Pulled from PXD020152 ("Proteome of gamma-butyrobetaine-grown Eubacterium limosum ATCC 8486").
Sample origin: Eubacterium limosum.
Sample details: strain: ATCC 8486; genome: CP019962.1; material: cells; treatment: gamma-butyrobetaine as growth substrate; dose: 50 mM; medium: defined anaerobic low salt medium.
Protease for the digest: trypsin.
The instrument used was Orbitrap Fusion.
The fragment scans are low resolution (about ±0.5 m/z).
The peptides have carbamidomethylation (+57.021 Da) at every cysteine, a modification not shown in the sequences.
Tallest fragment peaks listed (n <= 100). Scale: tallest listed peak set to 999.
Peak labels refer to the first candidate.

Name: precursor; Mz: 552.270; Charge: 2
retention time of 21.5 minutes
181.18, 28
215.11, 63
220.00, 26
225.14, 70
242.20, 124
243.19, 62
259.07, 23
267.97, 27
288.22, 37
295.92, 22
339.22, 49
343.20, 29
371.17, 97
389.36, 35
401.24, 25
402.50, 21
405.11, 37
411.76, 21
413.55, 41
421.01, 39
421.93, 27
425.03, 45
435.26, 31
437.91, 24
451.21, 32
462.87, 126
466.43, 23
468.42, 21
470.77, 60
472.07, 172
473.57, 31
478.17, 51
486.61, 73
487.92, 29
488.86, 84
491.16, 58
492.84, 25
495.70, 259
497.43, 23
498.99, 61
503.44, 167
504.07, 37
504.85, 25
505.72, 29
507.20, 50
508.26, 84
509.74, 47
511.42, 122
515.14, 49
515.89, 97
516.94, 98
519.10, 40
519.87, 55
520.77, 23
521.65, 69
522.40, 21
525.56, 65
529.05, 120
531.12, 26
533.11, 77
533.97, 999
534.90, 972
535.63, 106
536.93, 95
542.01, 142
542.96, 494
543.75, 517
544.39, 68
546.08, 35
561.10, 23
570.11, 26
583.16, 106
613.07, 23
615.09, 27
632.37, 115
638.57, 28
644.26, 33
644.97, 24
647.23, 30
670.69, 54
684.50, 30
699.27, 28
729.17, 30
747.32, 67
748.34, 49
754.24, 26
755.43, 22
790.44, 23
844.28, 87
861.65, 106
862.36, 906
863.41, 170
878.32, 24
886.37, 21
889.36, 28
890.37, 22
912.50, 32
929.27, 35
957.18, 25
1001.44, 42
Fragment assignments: 288.22 = y2; 389.36 = y3; 503.44 = y4; 632.37 = y5; 747.32 = y6; 862.36 = y7; 495.70 = y8 2+; 242.20 = b2; 472.07 = b4; 371.17 = y3-H2O; 225.14 = b2-NH3; 339.22 = b3-H2O; 583.16 = b5-H2O; 912.50 = b8-NH3; 543.75 = precursor-H2O 2+; 863.41 = y7 iso1
Peptide candidates:
  LQDDENTLR	high
Modified residues: none; Formula: C44H74N14O19; Theoretical neutral mass: 1102.5255 Da; Share of listed intensity explained: 32%; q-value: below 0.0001; Residues the ladder does not order: L8-R9